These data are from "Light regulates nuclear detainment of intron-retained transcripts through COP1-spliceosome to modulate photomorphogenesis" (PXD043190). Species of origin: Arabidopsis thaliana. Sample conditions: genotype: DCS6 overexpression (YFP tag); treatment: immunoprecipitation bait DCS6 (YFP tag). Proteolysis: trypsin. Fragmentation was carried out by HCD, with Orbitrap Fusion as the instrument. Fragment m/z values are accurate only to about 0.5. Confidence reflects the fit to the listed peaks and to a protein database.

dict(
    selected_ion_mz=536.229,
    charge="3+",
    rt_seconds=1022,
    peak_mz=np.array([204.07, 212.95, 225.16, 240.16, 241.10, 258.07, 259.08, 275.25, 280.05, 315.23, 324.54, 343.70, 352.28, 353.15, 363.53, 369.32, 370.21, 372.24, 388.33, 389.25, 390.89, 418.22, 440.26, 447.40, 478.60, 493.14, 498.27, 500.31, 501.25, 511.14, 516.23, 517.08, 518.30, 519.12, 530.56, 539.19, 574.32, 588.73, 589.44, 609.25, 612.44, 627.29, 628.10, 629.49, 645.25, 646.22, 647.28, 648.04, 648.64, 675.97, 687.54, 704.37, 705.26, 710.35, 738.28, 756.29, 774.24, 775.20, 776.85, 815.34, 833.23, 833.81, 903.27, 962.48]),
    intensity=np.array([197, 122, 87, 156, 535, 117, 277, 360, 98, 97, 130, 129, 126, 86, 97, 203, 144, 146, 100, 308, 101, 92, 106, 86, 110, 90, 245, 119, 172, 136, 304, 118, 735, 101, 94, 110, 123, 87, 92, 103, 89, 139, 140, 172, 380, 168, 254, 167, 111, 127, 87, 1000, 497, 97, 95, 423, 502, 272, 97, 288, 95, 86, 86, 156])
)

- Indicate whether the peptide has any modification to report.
  No reportable modification.

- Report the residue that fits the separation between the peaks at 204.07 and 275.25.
  gap=71.18; residue=alanine (A); residue mass=71.04

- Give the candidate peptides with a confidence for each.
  {"KEEEEEEGEENAGK": "99%"}

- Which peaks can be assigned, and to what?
  y2	204.07
b2-H2O	240.16
b2-NH3	241.10
y3	275.25
y4-NH3	372.24
y4	389.25
b4-H2O	498.27
y5-H2O	500.31
y5-NH3	501.25
b4	516.23
b4 M+1	517.08
y5	518.30
y5 M+1	519.12
prec-H2O+++	530.56
b5-H2O	627.29
b5	645.25
b5 M+1	646.22
y6	647.28
y7	704.37
y7 M+1	705.26
b6-H2O	756.29
b6	774.24
b6 M+1	775.20
y9	962.48

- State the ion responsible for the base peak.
  The peak at m/z 704.37 is assigned to y7, which represents the last 7 residues (GEENAGK), charge 1+.